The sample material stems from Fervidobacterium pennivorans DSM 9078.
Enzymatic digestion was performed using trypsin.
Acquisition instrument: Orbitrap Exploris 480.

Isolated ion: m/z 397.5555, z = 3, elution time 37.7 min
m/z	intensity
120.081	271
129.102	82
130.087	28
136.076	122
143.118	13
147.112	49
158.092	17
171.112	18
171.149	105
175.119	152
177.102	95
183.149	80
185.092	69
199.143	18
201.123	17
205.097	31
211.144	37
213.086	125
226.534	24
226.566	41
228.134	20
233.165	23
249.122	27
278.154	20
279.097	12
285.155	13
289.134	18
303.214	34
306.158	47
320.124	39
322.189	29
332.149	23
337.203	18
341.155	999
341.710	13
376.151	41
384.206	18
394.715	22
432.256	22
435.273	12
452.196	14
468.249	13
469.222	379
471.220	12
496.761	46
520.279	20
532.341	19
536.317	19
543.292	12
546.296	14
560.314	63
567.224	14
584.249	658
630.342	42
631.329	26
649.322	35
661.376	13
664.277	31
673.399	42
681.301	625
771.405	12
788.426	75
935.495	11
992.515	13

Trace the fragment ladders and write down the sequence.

Neutral mass 1189.645 Da (precursor m/z 397.5555, 3+).

y ions read from the C-terminal end; the starting point is water plus a proton (19.018):
y1 175.119: +156.101 = R
y2 303.214: +128.095 = K
y3 432.256: +129.042 = E
y4 560.314: +128.058 = Q
y5 673.399: +113.085 = L/I
y6 788.426: +115.027 = D
y7 935.495: +147.069 = F
y8 992.515: +57.020 = G
Beyond the last y ion, up to the whole peptide (MH+): 198.14 = perhaps V + V

These singly charged ions give only part of the sequence: [gap 198.14]GFDLQEKR. L is written for L/I.

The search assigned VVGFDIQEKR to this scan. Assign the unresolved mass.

Gap 198.14 -> VV (198.137)
Its calculated mass is 1189.646 Da, and the precursor gives 1189.645.

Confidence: 99%
Fragment ions: 120.081 = Imm-F; 158.092 = y1-NH3; 171.149 = a2; 175.119 = y1; 199.143 = b2; 303.214 = y2; 337.203 = y5++; 394.715 = y6++; 432.256 = y3; 468.249 = y7++; 496.761 = y8++; 543.292 = y4-NH3; 546.296 = y9++; 560.314 = y4; 673.399 = y5; 771.405 = y6-NH3; 788.426 = y6; 935.495 = y7; 992.515 = y8